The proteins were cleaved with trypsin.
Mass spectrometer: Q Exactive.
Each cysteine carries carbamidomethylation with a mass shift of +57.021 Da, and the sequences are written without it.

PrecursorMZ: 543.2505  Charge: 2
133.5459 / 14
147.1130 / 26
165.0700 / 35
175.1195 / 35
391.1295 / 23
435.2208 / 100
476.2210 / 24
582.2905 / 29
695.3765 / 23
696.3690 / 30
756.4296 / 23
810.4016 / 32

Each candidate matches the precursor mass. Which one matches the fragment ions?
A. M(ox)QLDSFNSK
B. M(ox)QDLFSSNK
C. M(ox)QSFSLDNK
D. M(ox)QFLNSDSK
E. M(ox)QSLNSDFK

(B)

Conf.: 99%
What each peak is:
mz,ion
147.1130,y1
435.2208,y4
582.2905,y5
695.3765,y6
810.4016,y7
391.1295,b3